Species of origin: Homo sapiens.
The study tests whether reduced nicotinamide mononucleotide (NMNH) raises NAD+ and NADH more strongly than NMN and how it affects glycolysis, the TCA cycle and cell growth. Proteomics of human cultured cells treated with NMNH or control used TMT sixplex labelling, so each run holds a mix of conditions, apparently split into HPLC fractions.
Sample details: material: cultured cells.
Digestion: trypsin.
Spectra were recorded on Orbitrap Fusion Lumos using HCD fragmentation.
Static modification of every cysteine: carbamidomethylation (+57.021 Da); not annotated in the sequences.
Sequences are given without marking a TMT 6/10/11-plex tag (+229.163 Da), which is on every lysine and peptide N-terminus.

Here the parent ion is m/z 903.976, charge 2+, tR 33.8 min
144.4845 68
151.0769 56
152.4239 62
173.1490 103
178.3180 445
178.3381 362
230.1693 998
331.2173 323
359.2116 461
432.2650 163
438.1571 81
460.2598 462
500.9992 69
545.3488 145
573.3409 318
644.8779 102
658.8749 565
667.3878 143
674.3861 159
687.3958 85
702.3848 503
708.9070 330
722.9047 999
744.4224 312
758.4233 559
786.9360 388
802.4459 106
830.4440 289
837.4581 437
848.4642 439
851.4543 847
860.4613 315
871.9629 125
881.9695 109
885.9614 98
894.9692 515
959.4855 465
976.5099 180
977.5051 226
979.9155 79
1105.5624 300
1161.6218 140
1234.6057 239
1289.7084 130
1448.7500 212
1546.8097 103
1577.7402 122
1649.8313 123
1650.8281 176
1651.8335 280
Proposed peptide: ETIEQEKQAGES [99%]
Formula: C70[13C]8H129N17[15N]2O29; Explained intensity: 68%; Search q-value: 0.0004; Taxon: Homo sapiens
Peak identities: 230.17 whole tag | 331.22 a1 | 359.21 b1 | 432.27 a2 | 460.26 b2 | 545.35 a3 | 573.34 b3 | 658.87 b7++ | 674.39 a4 | 702.38 b4 | 722.90 b8++ | 758.42 b9++ | 786.94 b10++ | 802.45 a5 | 830.44 b5 | 848.46 y6 | 851.45 b11++ | 894.97 precursor-H2O++ | 959.49 b6 | 977.51 y7 | 1105.56 y8 | 1234.61 y9 | 1448.75 y11